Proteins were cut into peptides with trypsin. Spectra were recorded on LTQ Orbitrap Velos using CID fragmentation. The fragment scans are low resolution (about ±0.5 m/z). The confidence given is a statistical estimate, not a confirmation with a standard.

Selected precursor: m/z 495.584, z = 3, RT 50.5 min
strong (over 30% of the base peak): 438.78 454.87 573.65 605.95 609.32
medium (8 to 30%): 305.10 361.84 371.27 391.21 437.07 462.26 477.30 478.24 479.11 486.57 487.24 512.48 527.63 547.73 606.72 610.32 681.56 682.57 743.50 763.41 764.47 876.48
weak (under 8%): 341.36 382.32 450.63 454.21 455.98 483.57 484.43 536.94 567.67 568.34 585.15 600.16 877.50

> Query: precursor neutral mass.
1483.730 Da [(m/z − 1.00728) × 3].

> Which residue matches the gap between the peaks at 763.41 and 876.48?
Measured gap 113.07 versus residue mass 113.08: a match to leucine or isoleucine (L/I).

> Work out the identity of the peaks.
[(391.21, "y3"), (462.26, "y4"), (609.32, "y5"), (361.84, "y6(2+)"), (487.24, "b5"), (763.41, "b7"), (382.32, "b7(2+)"), (876.48, "b8"), (438.78, "b8(2+)"), (512.48, "b9(2+)"), (547.73, "b10(2+)"), (610.32, "y5 iso1"), (764.47, "b7 iso1"), (877.50, "b8 iso1")]

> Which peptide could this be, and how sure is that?
DAKGDIYIFADTR
Certainty: 0.99

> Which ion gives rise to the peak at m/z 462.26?
The m/z 462.26 peak is y4, meaning the last 4 residues (ADTR), charge 1+.